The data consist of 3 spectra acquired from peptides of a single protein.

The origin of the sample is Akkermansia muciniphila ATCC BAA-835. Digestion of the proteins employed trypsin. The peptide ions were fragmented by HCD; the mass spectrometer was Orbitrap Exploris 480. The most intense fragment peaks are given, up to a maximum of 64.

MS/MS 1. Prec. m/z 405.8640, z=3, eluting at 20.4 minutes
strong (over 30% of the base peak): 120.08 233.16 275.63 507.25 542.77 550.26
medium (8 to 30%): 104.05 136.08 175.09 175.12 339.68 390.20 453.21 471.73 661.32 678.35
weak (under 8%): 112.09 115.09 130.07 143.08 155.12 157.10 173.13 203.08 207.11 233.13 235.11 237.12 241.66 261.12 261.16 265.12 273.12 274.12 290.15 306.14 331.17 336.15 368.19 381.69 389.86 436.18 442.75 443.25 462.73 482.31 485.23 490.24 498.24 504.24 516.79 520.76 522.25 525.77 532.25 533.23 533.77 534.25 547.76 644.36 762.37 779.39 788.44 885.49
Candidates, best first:
- MAAYTPCFRR - 99%
Annotated peaks: y1 (175.12), y5 (678.35), y5++ (339.68), y6 (779.39), y6++ (390.20), y7++ (471.73), y8++ (507.25), y9++ (542.77), b2 (203.08), b3 (274.12), y5-NH3 (661.32), y5-NH3++ (331.17), y6-NH3 (762.37), y6-NH3++ (381.69), y7-H2O++ (462.73), y8-H2O++ (498.24), y9-H2O++ (533.77), a2 (175.09), AA-CO internal (115.09), AA internal (143.08), AY-CO internal (207.11), AY internal (235.11), YT-CO internal (237.12), YT internal (265.12), AAY internal (306.14), AYT internal (336.15), PCFR internal (504.24), imm(M) (104.05), imm(R-NH3) (112.09), imm(F) (120.08), imm(Y) (136.08)

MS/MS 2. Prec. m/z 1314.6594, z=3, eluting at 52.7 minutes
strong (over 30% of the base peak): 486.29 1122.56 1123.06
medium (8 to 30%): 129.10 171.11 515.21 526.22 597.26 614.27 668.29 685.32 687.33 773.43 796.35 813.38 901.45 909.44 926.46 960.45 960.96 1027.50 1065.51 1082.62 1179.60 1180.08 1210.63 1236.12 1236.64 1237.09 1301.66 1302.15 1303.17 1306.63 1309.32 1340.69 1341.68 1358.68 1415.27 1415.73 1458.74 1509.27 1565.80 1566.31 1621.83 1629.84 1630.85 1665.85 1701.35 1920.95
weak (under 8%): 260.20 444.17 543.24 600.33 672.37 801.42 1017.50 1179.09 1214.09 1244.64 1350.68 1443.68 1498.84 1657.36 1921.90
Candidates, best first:
- VAEENAAQLTSLLMNIPNLPHLECPVGADETANPEIK - 99%
Annotated peaks: y2 (260.20), y4 (486.29), y5 (600.33), y8 (901.45), y14 (1443.68), y18++ (960.45), y21++ (1122.56), y22++ (1179.09), y23++ (1236.12), b2 (171.11), b5 (543.24), b6 (614.27), b7 (685.32), b8 (813.38), b9 (926.46), b10 (1027.50), b13 (1340.69), b24++ (1301.66), y1-H2O (129.10), y20-NH3++ (1065.51), b5-NH3 (526.22), b6-NH3 (597.26), b7-NH3 (668.29), b8-NH3 (796.35), b9-NH3 (909.44), b25-NH3++ (1341.68), AEEN internal (444.17), y21++ isotope (1123.06), b24++ isotope (1302.15)

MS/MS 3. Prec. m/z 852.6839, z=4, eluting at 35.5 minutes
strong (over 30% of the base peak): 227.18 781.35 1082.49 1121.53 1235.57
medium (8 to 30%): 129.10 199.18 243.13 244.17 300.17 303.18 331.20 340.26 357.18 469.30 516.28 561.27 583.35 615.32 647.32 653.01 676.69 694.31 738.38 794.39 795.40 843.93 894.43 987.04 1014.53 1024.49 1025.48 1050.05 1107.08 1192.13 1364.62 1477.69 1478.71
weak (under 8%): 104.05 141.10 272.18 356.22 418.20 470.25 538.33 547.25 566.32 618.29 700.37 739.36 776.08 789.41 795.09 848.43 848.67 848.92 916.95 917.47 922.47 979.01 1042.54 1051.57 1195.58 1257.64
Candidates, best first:
- LWGEKPAIENPKDHVELAANLGMISFEDGAR - 99%
Annotated peaks: y3 (303.18), y4 (418.20), y5 (547.25), y6 (694.31), y7 (781.35), y8 (894.43), y9 (1025.48), y10 (1082.49), y11 (1195.58), b2 (300.17), b16++ (922.47), b16+++ (615.32), b17++ (979.01), b17+++ (653.01), b18++ (1014.53), b18+++ (676.69), b19++ (1050.05), b19+++ (700.37), b20++ (1107.08), b20+++ (738.38), b21+++ (776.08), b22++ (1192.13), b22+++ (795.09), b23++ (1257.64), a2 (272.18), precursor-NH3++++ (848.43), IE internal (243.13), IEN internal (357.18), imm(M) (104.05), precursor-NH3++++ isotope (848.67), precursor-NH3++++ 2nd isotope (848.92)

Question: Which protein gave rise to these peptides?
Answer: Serine--tRNA ligase (serS, B2UPP6).

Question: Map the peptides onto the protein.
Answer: VAEENAAQLTSLLMNIPNLPHLECPVGADETANPEIK (90-126), LWGEKPAIENPKDHVELAANLGMISFEDGAR (127-157), MAAYTPCFRR (254-263).

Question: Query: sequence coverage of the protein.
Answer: Coverage = 78/426 residues = 18%.